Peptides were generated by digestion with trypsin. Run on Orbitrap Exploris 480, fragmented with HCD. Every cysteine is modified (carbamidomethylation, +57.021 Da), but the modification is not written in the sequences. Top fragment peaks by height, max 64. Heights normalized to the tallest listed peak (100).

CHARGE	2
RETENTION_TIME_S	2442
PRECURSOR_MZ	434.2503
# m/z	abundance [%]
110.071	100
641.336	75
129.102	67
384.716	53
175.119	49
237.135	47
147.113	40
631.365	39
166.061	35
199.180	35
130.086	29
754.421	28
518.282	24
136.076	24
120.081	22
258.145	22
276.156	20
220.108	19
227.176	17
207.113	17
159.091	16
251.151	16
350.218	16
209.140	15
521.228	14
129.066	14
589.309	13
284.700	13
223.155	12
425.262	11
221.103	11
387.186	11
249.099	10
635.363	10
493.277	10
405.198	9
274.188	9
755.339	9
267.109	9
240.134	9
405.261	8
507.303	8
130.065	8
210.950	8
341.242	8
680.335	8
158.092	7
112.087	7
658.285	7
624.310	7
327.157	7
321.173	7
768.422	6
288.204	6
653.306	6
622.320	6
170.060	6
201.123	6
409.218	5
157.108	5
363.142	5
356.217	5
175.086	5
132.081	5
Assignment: VHLLEEK
Certainty: 99%
Mods: none; Monoisotopic mass: 866.4862 Da; Mass error: -0.1 ppm; Share of listed intensity explained: 45%; Cleavages seen: 6 of 6; Precursor neutral mass: 866.486 Da; Order not shown by the fragments: none
Fragment ions: immonium H at 110.071, y1-H2O at 129.102, y6²⁺ at 384.716, b2 at 237.135, y1 at 147.113, y5 at 631.365, y1-NH3 at 130.086, y4 at 518.282, y2-H2O at 258.145, y2 at 276.156, b3 at 350.218, a2 at 209.140, y3-H2O at 387.186, HLLE internal at 493.277, y3 at 405.198, y6 at 768.422, LLE internal at 356.217